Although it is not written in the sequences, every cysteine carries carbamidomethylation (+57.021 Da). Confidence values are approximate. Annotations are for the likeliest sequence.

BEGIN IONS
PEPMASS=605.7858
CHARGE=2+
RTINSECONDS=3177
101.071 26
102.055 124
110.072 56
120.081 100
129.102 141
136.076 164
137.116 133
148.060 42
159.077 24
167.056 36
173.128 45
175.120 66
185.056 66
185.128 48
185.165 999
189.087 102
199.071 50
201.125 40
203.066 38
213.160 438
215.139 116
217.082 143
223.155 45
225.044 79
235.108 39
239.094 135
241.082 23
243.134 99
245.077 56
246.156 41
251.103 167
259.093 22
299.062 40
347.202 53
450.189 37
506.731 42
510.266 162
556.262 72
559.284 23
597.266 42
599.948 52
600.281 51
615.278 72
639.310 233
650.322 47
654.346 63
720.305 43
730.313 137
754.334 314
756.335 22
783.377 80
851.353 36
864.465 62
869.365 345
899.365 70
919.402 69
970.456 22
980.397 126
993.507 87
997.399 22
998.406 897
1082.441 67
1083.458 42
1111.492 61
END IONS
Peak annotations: {"y1": 175.120, "y2": 246.156, "y3": 347.202, "y4": 510.266, "y5": 639.310, "y6": 754.334, "y7": 869.365, "y8": 998.406, "y9": 1111.492, "b2": 213.160, "y7-H2O": 851.353, "y8-H2O": 980.397, "a2": 185.165, "precursor-NH3++": 597.266, "int(IE-CO)": 215.139, "int(ED-CO)": 217.082, "int(IE)": 243.134, "int(ED)": 245.077, "imm E": 102.055, "imm Y": 136.076}
Possible peptides:
* VIEDN[+0.9840]EYTAR, probability 99%
Molecular formula: C51H79N13O21
Calculated mass: 1209.5513 Da
Matched intensity: 63%
Bond coverage: 9 of 9
Neutral mass: 1209.557 Da
Order not shown by the fragments: none

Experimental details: The material is from Homo sapiens. The sample: material: prostate tissue, FFPE radical prostatectomy; extract: whole cell protein extract, FASP digest; method: super-SILAC spike-in, SAX fractionation, Q Exactive. Cleaved with trypsin. Fragmented by HCD.